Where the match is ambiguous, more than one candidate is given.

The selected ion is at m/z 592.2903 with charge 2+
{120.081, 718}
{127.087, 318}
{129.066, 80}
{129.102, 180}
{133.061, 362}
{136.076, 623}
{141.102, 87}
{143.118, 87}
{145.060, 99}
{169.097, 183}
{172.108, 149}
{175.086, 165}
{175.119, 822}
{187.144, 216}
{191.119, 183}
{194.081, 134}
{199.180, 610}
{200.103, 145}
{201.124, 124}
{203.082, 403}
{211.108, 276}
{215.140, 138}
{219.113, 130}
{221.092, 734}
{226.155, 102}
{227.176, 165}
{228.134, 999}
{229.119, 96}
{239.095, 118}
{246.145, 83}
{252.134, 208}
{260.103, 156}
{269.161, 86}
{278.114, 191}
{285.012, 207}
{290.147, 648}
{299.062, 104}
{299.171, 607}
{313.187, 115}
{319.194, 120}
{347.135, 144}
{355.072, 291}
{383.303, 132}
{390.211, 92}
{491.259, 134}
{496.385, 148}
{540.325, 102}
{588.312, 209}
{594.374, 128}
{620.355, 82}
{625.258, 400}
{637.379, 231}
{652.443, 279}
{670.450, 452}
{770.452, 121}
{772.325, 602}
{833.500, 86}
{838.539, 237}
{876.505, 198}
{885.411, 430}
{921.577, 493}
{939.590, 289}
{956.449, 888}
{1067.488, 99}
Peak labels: y1 (175.12) | y2 (290.15) | y5 (625.26) | y6 (772.33) | y7 (885.41) | y8 (956.45) | b2 (228.13) | b3 (299.17) | y9-NH3 (1067.49) | b2-NH3 (211.11) | QA-CO internal (172.11) | QA internal (200.10) | GY internal (221.09) | QAL internal (313.19) | immonium F (120.08) | immonium Y (136.08)
Interpretation: VQALFGYDDR (prob. 0.99)
Modified residues: none
Calculated monoisotopic mass: 1182.5669 Da
Mass error: -0.8 ppm
Share of listed intensity explained: 48%
Backbone bonds with an ion: 6 of 9
From protein: Dynein heavy chain, cytoplasmic (PTSG_05192, F2UAS2)
Residues: 799-808
Protein's organism: Salpingoeca rosetta
Observed mass: 1182.566 Da
Order not shown by the fragments: V1-Q2, G6-D8

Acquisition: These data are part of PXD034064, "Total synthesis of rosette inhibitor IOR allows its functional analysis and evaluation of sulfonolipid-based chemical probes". The study examines the function and protein binding partners of the bacterial sulfonolipid IOR-1A, an inhibitor of rosette formation in the choanoflagellate Salpingoeca rosetta. Synthetic photoaffinity IOR probes were applied to live cells or lysates of S. rosetta and of the bacteria Algoriphagus machipongonensis and Echinicola pacifica. After UV crosslinking, probe-bound proteins were enriched and identified by chemical proteomics. For digestion, trypsin was used.